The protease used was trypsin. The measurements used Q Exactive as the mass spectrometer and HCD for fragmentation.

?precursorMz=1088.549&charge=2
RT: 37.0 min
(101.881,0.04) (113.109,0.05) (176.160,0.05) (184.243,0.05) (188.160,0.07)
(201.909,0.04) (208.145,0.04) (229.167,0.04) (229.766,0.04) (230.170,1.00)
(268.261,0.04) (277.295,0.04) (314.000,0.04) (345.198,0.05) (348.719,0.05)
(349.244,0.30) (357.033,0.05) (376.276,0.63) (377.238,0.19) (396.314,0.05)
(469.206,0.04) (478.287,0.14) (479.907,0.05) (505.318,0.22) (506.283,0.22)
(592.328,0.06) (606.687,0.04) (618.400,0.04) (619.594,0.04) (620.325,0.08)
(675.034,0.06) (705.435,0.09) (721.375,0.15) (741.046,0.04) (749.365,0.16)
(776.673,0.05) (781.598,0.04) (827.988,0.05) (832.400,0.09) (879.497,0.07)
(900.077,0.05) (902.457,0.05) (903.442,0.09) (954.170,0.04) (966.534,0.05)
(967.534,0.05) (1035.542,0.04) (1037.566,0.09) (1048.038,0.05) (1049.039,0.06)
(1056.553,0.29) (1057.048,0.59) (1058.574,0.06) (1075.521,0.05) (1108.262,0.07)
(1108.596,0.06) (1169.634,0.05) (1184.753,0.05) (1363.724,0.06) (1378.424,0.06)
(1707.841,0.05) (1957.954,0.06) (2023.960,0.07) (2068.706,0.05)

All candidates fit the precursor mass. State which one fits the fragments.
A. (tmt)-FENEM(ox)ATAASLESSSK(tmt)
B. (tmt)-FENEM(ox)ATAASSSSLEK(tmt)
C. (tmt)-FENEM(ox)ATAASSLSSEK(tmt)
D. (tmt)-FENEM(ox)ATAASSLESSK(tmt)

(tmt)-FENEM(ox)ATAASSSSLEK(tmt), listed as B. Ion types: b and y; matched: 9 for A, 12 for B, 10 for C and 9 for D.

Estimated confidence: high, 99%
Peak annotations: cleaved tag = 230.170; y1 = 376.276; prec-CH4SO^2 isotope = 1057.048; a1 = 349.244; prec-CH4SO^2 = 1056.553; b2 = 506.283; y2 = 505.318; b1 = 377.238; b4 = 749.365; a4 = 721.375; a2 = 478.287; y4 = 705.435; b6-CH4SO = 903.442; y8 = 1037.566; b5-CH4SO = 832.400; b3 = 620.325; y6 = 879.497; y12-CH4SO = 1363.724; y9 = 1108.596; a3 = 592.328; b8-CH4SO = 1075.521; y7 isotope = 967.534; y7 = 966.534; y3 = 618.400